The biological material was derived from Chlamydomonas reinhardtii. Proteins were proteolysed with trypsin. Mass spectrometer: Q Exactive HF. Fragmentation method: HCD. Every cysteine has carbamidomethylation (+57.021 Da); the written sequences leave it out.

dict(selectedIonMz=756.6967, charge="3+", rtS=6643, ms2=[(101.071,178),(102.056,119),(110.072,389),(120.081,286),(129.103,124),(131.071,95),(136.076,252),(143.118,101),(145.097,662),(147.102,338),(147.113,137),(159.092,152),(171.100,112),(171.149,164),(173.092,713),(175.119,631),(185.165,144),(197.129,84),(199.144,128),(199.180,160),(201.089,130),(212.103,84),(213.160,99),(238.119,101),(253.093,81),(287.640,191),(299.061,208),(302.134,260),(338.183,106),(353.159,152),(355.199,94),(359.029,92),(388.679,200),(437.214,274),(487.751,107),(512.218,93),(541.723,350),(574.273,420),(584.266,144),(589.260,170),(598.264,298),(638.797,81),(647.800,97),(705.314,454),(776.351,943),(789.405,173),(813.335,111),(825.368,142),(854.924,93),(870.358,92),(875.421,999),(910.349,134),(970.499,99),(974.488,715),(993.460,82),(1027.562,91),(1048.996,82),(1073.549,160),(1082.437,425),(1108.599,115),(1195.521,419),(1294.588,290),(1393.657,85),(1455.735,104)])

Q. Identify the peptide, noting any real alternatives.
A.
1. TAEATSHDGPDLVVVAMHFDR (0.99)

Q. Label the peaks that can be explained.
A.
102.056: imm E
110.072: imm H
120.081: imm F
145.097: a2
171.149: int. VV-CO
173.092: b2
175.119: y1
185.165: int. LV-CO
199.144: int. VV
201.089: int. AE
213.160: int. LV
253.093: int. HD
287.640: y4 2+
302.134: b3
353.159: y5 2+
388.679: y6 2+
437.214: y3
487.751: y8 2+
541.723: b11 2+
574.273: y4
589.260: b12-H2O 2+
598.264: b12 2+
638.797: b13-H2O 2+
647.800: b13 2+
705.314: y5
776.351: y6
813.335: b8
870.358: b9
875.421: y7
974.488: y8
1073.549: y9
1082.437: b11
1195.521: b12
1294.588: b13
1393.657: b14
1455.735: y13